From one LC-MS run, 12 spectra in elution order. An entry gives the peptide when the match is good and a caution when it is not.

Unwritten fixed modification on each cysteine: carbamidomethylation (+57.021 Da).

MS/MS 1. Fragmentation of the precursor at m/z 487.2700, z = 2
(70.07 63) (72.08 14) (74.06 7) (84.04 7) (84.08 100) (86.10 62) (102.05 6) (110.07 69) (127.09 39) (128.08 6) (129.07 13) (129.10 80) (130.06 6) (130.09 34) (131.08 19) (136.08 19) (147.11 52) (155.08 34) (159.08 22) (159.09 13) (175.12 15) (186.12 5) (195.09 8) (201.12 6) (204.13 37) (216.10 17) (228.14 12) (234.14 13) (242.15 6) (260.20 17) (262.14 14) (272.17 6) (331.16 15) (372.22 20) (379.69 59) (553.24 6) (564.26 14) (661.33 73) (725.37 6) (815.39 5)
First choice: none found
Observed mass: 972.525 Da

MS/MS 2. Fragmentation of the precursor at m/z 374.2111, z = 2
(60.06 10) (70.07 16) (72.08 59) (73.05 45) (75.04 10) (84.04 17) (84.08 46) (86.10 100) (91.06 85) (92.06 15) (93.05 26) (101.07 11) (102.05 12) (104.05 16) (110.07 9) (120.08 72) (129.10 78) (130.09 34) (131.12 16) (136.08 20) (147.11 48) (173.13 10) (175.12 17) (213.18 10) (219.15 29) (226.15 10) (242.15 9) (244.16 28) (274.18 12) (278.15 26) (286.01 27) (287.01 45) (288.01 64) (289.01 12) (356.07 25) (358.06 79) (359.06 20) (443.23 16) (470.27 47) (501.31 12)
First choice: no confident match
Observed mass: 746.408 Da

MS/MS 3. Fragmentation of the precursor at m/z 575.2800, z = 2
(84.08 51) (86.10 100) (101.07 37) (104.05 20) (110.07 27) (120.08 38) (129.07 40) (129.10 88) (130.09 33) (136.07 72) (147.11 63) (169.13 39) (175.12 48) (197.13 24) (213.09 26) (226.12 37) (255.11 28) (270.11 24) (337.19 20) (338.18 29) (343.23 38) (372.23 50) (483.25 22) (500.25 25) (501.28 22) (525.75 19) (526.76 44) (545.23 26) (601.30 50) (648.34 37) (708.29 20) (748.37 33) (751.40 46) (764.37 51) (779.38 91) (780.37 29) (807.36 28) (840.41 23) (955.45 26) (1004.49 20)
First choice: QSGNITTGESR
Confidence: very low
Observed mass: 1148.545 Da
Matched peaks:
86.10 imm L/I
101.07 a1
175.12 y1
255.11 b3-H2O
500.25 b5
601.30 b6

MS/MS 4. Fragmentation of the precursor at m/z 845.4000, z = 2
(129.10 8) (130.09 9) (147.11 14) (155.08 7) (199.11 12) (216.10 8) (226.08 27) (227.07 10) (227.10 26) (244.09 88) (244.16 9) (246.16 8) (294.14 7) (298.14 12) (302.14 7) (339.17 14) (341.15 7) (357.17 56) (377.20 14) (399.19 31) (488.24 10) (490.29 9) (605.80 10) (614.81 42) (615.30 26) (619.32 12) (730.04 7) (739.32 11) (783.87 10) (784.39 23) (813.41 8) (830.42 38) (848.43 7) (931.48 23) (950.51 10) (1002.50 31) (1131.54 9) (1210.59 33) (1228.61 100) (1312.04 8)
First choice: not identified
Observed mass: 1688.785 Da

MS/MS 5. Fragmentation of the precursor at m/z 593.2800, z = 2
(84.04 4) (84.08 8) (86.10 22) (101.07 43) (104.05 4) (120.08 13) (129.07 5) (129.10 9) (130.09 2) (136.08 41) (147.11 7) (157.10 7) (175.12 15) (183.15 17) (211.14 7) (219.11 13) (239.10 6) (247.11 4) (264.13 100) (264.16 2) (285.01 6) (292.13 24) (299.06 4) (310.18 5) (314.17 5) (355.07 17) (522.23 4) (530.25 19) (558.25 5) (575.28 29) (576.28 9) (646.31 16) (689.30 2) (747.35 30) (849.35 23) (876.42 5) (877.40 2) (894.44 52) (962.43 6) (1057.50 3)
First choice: no reliable match
Observed mass: 1184.545 Da

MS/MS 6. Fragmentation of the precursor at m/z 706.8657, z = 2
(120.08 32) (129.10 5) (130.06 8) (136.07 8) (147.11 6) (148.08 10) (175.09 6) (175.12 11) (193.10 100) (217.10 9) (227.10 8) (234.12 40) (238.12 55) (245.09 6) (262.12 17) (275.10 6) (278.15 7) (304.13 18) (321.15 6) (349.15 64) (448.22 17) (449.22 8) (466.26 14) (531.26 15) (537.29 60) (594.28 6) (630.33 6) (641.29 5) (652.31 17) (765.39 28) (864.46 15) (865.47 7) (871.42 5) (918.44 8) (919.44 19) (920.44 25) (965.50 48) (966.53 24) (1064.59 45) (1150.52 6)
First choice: not identified
Observed mass: 1411.717 Da

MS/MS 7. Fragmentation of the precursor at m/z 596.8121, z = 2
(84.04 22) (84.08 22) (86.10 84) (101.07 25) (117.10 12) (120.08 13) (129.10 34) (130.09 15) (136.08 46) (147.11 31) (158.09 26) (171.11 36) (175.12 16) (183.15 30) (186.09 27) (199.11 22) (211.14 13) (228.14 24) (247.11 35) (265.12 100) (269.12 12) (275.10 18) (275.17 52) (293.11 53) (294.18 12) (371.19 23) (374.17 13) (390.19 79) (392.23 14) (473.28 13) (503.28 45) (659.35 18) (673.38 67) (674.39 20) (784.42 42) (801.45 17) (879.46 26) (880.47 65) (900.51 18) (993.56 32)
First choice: EYVEGILNGAK
Confidence: medium
Observed mass: 1191.610 Da
Matched peaks:
84.04 imm E-H2O
84.08 imm K-NH3
86.10 imm L/I
129.10 y1-H2O
130.09 y1-NH3
136.08 imm Y
147.11 y1
265.12 a2
275.10 b2-H2O
275.17 y3
293.11 b2
374.17 b3-H2O
392.23 y8-H2O^2+
784.42 y8-NH3
801.45 y8
900.51 y9

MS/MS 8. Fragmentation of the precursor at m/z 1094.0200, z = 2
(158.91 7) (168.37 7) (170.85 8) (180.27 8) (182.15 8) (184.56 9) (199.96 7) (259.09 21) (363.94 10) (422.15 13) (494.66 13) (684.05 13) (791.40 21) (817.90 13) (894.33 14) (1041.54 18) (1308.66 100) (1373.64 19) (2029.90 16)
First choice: unknown
Observed mass: 2186.025 Da

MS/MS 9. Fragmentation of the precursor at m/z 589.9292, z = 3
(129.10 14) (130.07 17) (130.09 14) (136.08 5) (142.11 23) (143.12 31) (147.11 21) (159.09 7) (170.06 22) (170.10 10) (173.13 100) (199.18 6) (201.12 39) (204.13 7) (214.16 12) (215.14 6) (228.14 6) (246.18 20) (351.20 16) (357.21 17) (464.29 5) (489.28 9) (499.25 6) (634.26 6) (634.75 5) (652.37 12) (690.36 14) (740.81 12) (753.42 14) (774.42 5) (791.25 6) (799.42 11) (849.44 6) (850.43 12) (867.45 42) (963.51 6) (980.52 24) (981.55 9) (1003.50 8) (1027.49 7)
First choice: not identified
Observed mass: 1766.766 Da

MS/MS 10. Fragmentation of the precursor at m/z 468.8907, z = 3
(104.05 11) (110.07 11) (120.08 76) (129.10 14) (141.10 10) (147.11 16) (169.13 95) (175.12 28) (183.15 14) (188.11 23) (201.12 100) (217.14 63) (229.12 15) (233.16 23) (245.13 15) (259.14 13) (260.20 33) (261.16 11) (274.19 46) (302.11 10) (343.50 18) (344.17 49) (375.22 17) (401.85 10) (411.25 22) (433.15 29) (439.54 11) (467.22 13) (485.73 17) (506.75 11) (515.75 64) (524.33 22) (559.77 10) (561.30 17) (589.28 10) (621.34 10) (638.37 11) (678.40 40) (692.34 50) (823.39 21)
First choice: no reliable match
Observed mass: 1403.650 Da

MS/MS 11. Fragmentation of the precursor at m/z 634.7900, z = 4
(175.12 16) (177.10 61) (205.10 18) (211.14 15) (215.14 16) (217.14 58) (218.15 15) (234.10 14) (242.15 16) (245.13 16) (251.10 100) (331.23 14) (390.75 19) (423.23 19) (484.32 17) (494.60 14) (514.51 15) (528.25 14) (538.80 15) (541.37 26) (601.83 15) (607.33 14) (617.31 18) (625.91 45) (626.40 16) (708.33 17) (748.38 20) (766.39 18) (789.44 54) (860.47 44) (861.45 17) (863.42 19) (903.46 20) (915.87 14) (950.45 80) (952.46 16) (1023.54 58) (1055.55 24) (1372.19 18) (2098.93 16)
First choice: none found
Observed mass: 2535.131 Da

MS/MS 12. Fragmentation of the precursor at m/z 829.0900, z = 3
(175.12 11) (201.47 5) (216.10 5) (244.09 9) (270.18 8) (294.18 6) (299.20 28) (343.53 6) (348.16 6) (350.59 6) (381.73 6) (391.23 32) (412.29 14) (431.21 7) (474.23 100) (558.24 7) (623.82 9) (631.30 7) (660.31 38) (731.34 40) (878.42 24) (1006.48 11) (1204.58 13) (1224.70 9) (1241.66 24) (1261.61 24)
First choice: not identified
Observed mass: 2484.248 Da

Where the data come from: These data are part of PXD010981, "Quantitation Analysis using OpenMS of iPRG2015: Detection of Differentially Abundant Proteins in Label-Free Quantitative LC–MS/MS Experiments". In terms of species, the sample is from Saccharomyces cerevisiae. Sample details: strain: S288c (ATCC 204508); material: tryptic digest of whole cells with spiked-in protein digests; spike-in mixture: sample 1. Digest: trypsin. Tandem mass spectra were obtained on Q Exactive by means of HCD fragmentation.